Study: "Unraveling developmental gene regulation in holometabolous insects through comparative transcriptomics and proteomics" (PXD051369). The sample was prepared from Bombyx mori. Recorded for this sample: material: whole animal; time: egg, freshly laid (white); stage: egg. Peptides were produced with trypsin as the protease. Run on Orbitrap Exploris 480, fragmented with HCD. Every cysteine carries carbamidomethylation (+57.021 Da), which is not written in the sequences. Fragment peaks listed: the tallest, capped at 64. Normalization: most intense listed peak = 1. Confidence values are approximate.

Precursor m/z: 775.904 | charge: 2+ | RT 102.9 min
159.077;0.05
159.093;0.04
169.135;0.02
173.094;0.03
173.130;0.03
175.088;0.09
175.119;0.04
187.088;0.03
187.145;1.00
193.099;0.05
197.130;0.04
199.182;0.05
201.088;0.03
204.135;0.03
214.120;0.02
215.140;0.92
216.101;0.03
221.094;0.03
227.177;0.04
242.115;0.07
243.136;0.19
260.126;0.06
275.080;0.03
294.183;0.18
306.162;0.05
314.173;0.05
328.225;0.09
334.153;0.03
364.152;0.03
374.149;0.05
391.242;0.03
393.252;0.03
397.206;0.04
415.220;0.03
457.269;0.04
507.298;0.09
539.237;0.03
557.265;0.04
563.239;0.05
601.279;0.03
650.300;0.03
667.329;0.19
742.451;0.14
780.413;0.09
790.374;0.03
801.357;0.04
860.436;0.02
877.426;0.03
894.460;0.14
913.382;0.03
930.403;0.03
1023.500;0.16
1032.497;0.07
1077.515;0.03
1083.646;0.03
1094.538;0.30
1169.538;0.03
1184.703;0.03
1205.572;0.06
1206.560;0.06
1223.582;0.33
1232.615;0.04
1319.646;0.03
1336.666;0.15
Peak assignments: 173.094 [internal EA-28], 187.145 [a2], 197.130 [b2-18], 199.182 [internal LI-28], 201.088 [internal EA], 214.120 [internal NV], 215.140 [b2], 227.177 [internal LI], 243.136 [internal IE], 275.080 [internal CN], 294.183 [y2], 314.173 [internal IEA], 328.225 [b3], 374.149 [internal CNV], 393.252 [y3], 457.269 [b4], 507.298 [y4], 650.300 [y5-17], 667.329 [y5], 780.413 [y6], 877.426 [y7-17], 894.460 [y7], 1023.500 [y8], 1077.515 [y9-17], 1094.538 [y9], 1205.572 [y10-18], 1206.560 [y10-17], 1223.582 [y10], 1319.646 [y11-17], 1336.666 [y11]
Match: TLIEAENLCNVFK
P(correct): 99%
Chemical formula: C68H111N17O22S
Share of listed intensity explained: 76%
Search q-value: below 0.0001
Taxon: Bombyx mori
Measured neutral mass: 1549.793 Da
Order not fixed by the main ion series: T1-L2, F12-K13